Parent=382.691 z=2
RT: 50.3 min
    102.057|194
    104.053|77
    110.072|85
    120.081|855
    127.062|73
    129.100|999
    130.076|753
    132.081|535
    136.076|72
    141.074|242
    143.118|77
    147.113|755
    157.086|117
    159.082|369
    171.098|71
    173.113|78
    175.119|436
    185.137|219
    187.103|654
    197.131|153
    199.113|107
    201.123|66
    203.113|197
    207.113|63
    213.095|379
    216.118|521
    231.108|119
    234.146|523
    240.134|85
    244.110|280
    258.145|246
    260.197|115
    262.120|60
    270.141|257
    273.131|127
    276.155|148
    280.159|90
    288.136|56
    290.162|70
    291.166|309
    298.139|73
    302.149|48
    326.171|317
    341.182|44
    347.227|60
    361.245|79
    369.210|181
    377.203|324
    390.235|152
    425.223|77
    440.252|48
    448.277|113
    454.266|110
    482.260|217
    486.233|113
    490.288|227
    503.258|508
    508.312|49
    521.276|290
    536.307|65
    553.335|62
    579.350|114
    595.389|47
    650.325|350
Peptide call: GWMVGSK (98%)
PTMs: none; Calculated mass: 763.3687 Da; Explained intensity: 17%; Bond coverage: 5 of 6; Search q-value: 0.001; Protein's organism: Gallus gallus; Measured neutral mass: 763.367 Da
Fragment matches: 104.053 (immonium M) | 147.113 (y1) | 234.146 (y2) | 244.110 (b2) | 288.136 (int(MVG)) | 291.166 (y3) | 390.235 (y4) | 521.276 (y5)

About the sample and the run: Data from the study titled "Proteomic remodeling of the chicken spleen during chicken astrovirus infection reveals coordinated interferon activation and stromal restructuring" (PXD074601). In terms of species, the sample is from Gallus gallus. The sample: strain: specific-pathogen-free White Leghorn; material: spleen; time: 4 days post-infection. Digest: trypsin. Instrument used: Q Exactive.